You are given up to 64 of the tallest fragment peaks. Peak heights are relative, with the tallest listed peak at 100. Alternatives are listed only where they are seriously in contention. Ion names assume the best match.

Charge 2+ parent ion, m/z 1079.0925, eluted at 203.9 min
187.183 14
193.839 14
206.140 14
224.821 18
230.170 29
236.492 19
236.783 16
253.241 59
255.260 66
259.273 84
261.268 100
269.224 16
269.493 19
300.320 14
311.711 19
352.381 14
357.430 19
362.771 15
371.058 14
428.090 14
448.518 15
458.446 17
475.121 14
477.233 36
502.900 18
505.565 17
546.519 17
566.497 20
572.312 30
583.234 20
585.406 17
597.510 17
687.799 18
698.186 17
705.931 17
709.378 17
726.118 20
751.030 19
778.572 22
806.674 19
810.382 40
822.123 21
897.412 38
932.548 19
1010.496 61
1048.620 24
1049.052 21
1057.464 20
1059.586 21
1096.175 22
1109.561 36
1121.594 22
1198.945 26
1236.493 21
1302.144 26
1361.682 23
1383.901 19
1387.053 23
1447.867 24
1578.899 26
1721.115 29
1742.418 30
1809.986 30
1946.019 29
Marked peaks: 1048.620 y8 | 477.233 b2 | 810.382 b4 | 897.412 b5 | 1010.496 b6 | 1109.561 b7 | 230.170 cleaved tag
Assignment: [TMT6plex]-SC[Carbamidomethyl]FWSIVTNVGSTIK[TMT6plex], probability 90%
Elemental formula: C92[13C]8H159N21[15N]2O27S | Intensity explained: 16% | Bond coverage: 5 of 14 | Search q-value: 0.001 | Order not shown by the fragments: S1-C2, F3-W4, T8-K15

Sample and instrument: Species of origin: Mytilus galloprovincialis. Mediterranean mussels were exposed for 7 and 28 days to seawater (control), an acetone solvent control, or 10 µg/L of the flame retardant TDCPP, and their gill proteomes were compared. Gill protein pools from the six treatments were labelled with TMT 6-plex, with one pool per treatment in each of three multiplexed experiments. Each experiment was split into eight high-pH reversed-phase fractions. Conditions of this sample: run type: fraction series; material: gills; mixed conditions: control, solvent control (acetone) and TDCPP 10 µg/L at 7 and 28 days; extract: high pH reversed-phase peptide fraction; fraction: fraction 8. Digestion: trypsin. Spectra from LTQ Orbitrap Elite.